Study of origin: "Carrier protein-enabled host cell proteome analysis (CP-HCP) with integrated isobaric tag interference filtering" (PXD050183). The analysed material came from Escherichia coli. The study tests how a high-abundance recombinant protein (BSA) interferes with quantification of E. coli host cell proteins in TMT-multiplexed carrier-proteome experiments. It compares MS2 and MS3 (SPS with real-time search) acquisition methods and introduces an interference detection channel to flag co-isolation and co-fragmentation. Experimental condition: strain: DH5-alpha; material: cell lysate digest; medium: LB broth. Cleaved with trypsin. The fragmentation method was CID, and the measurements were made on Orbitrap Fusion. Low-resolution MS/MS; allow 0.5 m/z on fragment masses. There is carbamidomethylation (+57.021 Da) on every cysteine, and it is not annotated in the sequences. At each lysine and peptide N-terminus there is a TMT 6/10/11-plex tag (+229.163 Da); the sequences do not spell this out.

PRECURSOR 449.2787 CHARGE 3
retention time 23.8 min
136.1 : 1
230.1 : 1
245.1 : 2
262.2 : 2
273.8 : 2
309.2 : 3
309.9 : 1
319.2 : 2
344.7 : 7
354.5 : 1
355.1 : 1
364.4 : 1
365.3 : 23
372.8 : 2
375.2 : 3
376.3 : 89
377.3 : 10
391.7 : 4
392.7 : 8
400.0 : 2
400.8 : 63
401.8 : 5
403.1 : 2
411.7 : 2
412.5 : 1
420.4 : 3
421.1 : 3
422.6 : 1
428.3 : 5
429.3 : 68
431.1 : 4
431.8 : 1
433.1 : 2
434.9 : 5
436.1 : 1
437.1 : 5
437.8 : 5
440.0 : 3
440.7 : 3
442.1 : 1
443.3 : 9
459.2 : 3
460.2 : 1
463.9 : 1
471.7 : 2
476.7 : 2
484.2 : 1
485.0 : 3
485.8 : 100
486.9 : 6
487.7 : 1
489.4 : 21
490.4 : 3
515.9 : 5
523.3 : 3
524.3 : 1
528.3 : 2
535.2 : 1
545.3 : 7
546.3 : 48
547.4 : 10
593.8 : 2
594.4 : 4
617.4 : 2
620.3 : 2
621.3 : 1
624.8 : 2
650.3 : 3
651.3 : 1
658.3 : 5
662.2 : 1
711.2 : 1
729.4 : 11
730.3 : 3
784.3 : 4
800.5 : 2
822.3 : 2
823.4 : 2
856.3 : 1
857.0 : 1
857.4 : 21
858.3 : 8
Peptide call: DALEAAGLK (98%)
Elemental formula: C54[13C]8H106N12[15N]2O18; Calculated mass: 1344.8019 Da; Precursor error: +9.2 ppm; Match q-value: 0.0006; Source protein: Probable transcriptional regulatory protein YebC (yebC, P67176); Protein positions: 184-192; Observed mass: 1344.814 Da; Residues whose order the peaks leave open: D1-E4
Fragment ions: 485.8 b8^2 | 376.3 y1 | 429.3 b7^2 | 400.8 b6^2 | 546.3 y3 | 365.3 b5^2 | 857.4 b7 | 489.4 y2 | 729.4 b5 | 377.3 y1 M+1 | 547.4 y3 M+1 | 443.3 parent-H2O^3 | 858.3 b7 M+1 | 344.7 y5^2 | 658.3 b4 | 730.3 b5 M+1 | 309.2 y4^2 | 490.4 y2 M+1